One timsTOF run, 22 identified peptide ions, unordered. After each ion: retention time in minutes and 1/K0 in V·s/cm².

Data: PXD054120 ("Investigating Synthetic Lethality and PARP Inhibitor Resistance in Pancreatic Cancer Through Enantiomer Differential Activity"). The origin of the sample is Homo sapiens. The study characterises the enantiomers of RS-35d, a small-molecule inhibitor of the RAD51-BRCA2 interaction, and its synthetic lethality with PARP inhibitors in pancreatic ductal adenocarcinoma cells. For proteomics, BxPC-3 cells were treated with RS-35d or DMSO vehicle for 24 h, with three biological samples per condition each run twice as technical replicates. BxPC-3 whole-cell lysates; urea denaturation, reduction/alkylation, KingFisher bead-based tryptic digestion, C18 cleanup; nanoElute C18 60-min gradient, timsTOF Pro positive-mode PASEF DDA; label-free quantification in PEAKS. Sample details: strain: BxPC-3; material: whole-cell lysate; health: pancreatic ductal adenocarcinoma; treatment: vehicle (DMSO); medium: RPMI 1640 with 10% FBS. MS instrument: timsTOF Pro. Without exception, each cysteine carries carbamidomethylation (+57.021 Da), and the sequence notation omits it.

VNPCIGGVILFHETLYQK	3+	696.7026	41.8	0.953
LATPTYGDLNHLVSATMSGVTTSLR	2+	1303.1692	51.5	1.301
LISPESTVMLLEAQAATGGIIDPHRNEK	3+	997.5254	49.1	1.127
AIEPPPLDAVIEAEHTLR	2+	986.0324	45.6	1.138
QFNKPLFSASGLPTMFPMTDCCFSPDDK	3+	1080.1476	49.6	1.034
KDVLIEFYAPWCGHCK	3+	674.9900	38.4	0.905
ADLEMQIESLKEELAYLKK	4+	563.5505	46.2	0.799
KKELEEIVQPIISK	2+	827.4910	29.2	1.057
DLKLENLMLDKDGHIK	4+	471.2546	32.9	0.738
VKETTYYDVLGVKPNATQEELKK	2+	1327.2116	27.7	1.272
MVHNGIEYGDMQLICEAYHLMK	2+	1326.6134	47.0	1.402
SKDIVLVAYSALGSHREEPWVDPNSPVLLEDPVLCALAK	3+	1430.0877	54.2	1.361
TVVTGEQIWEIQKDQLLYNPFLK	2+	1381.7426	51.0	1.388
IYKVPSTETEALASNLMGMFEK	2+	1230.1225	51.0	1.278
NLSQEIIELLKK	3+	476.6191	45.9	0.750
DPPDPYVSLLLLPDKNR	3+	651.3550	46.8	0.924
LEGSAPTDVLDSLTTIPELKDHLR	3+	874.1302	47.2	0.974
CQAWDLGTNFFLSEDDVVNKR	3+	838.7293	46.9	0.983
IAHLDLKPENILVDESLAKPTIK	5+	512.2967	38.1	0.861
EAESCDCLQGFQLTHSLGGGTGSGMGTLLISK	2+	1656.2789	44.3	1.400
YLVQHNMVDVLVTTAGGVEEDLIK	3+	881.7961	55.6	1.103
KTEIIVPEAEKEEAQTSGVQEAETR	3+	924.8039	25.1	0.982